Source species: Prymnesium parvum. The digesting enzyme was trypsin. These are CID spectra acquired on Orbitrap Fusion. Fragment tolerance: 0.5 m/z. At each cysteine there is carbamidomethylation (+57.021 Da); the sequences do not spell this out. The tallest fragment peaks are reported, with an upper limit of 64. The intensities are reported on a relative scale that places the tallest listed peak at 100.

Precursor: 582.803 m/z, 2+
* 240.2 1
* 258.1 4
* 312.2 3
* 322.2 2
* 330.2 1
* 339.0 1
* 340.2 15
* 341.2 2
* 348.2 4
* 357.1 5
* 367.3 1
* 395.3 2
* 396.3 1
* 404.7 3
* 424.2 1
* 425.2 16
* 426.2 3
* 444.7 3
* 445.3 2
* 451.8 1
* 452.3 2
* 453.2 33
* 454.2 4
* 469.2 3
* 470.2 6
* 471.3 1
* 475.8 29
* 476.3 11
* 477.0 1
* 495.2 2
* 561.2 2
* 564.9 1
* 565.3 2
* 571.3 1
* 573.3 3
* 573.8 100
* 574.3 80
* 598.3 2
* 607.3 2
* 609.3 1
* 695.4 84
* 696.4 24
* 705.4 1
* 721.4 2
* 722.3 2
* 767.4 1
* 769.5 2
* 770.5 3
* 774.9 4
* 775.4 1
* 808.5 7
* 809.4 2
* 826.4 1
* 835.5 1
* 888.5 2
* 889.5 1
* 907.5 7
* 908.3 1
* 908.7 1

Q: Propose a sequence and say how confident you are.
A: QEVLPEFFR
Match confidence: confident, 99%

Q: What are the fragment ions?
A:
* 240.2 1 [?]
* 258.1 4 [b2]
* 312.2 3 [?]
* 322.2 2 [y2]
* 330.2 1 [?]
* 339.0 1 [?]
* 340.2 15 [b3-17]
* 341.2 2 [?]
* 348.2 4 [y5(2+)]
* 357.1 5 [b3]
* 367.3 1 [?]
* 395.3 2 [?]
* 396.3 1 [?]
* 404.7 3 [y6(2+)]
* 424.2 1 [?]
* 425.2 16 [?]
* 426.2 3 [?]
* 444.7 3 [?]
* 445.3 2 [?]
* 451.8 1 [?]
* 452.3 2 [?]
* 453.2 33 [b4-17]
* 454.2 4 [?]
* 469.2 3 [y3]
* 470.2 6 [b4]
* 471.3 1 [b4 iso1]
* 475.8 29 [?]
* 476.3 11 [?]
* 477.0 1 [?]
* 495.2 2 [?]
* 561.2 2 [?]
* 564.9 1 [?]
* 565.3 2 [?]
* 571.3 1 [?]
* 573.3 3 [?]
* 573.8 100 [precursor-18(2+)]
* 574.3 80 [?]
* 598.3 2 [?]
* 607.3 2 [?]
* 609.3 1 [?]
* 695.4 84 [y5]
* 696.4 24 [b6]
* 705.4 1 [?]
* 721.4 2 [?]
* 722.3 2 [?]
* 767.4 1 [?]
* 769.5 2 [?]
* 770.5 3 [?]
* 774.9 4 [?]
* 775.4 1 [?]
* 808.5 7 [y6]
* 809.4 2 [y6 iso1]
* 826.4 1 [?]
* 835.5 1 [?]
* 888.5 2 [?]
* 889.5 1 [?]
* 907.5 7 [y7]
* 908.3 1 [?]
* 908.7 1 [?]

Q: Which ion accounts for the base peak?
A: That's precursor-18(2+) at m/z 573.8, in other words the whole peptide after loss of water.

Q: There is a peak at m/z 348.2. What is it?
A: Ion y5(2+) is the peak at m/z 348.2: the last 5 residues (PEFFR), charge 2+.

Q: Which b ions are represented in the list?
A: b2, b3, b4 and b6.